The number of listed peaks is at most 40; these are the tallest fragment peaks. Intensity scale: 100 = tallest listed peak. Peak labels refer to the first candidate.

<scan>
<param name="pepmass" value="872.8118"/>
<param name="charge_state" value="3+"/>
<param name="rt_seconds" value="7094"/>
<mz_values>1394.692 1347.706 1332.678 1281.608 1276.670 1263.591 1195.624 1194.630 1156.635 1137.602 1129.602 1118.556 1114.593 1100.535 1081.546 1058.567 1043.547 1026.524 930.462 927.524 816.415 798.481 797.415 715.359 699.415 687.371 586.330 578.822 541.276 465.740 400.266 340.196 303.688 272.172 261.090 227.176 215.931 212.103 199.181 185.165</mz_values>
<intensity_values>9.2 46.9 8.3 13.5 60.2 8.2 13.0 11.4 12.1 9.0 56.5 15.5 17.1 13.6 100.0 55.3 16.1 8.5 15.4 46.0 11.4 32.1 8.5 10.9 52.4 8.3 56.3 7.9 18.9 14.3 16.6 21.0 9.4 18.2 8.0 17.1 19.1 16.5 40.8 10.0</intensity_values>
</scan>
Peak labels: 272.17 [y2], 400.27 [y3], 586.33 [y5], 699.42 [y6], 798.48 [y7], 927.52 [y8], 1058.57 [y9], 1129.60 [y10], 1276.67 [y11], 1347.71 [y12], 1195.62 [y21(2+)], 227.18 [b2], 1156.64 [b10], 578.82 [b10(2+)], 199.18 [a2], 212.10 [PN internal], 261.09 [ME internal], 340.20 [PNK internal]
Ranking:
- LLPNKTVFENIAFAMEVIGEKPR (confidence 0.99)
Modified residues: none; Chemical formula: C120H194N30O33S; Cleavages seen: 12 of 22; Protein: Cell division ATP-binding protein FtsE (ftsE, A0AAX1K3Y1); Species: Streptococcus mutans; Measured neutral mass: 2615.414 Da
Likely interfering peptide: ASPDHPVLVDSYLVGSEC(+57.02)EVDAISDGKDVLIPGIMEHIER/5 at m/z 873.23, with 1081.55 [y9], 1194.63 [y10], 1281.61 [b12], 1394.69 [b13]

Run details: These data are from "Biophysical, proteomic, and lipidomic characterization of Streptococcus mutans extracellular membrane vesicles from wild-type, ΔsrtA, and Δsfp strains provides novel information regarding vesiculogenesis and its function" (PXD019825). The specimen is from Streptococcus mutans serotype C. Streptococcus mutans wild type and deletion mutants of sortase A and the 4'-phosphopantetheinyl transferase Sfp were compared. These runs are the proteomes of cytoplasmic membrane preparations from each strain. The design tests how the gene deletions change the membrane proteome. The sample: material: cytoplasmic membrane; medium: Terleckyj defined medium; genotype: wild type. Digestion enzyme: trypsin. Spectra were acquired on Q Exactive HF.